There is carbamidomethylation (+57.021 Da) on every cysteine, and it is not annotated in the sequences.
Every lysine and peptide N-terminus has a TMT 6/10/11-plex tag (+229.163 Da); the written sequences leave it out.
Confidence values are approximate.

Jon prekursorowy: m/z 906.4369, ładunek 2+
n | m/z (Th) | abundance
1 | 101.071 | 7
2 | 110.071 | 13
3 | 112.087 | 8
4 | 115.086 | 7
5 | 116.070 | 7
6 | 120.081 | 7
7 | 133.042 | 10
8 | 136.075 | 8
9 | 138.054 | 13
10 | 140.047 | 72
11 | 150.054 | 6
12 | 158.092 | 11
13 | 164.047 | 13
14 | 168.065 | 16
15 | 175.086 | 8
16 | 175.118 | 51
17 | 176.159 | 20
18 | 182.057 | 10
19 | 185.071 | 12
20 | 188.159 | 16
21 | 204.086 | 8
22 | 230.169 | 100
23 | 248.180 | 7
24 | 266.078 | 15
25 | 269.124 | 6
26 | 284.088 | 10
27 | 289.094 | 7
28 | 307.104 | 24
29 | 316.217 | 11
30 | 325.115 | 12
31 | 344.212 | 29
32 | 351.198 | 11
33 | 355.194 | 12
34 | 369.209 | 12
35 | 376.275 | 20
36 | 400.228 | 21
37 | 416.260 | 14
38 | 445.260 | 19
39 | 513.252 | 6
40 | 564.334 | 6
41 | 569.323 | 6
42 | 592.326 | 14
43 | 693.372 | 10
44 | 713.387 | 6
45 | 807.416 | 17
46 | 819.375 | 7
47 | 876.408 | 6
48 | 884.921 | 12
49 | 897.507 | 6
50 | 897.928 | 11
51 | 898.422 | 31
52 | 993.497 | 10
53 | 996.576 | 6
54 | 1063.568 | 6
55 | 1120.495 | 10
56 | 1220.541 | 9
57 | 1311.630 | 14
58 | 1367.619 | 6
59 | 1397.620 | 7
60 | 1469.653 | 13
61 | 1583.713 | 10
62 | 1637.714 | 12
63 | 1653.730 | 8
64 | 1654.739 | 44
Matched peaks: 175.118 y1, 416.260 y3, 819.375 y6, 1220.541 y9, 1367.619 y10, 344.212 b1, 445.260 b2, 592.326 b3, 693.372 b4, 807.416 b5, 993.497 b6, 158.092 y1-NH3, 316.217 a1, 564.334 a3, 897.928 prec-NH3++, 101.071 Imm-Q, 112.087 Imm-R-NH3, 120.081 Imm-F, 133.042 Imm-C(cam), 230.169 tag ion
Top candidate: NTFTNWCNEQIR [99%]
Molecular formula: C75[13C]4H119N22[15N]O24S; Monoisotopic mass: 1810.8624 Da; Explained intensity: 38%; Backbone bonds with an ion: 8 of 11; Protein: Calponin-homology (CH) domain-containing protein (NEMVEDRAFT_v1g240553, A7RTE6); Position in protein: 44-55; Organism: Nematostella vectensis; Observed mass: 1810.859 Da; Stretches of unproven order: C7-E9, Q10-I11

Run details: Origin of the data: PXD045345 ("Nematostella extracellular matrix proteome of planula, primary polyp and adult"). Sample from Nematostella vectensis. The study defines the extracellular matrix proteome (matrisome) of the sea anemone Nematostella vectensis and how it changes across life stages. Decellularized mesoglea from planula larvae (3 dpf), primary polyps (10 dpf) and adults was analysed in biological triplicates by TMT9plex quantitative proteomics with high pH fractionation. Cleavage enzyme: trypsin. MS used: Q Exactive.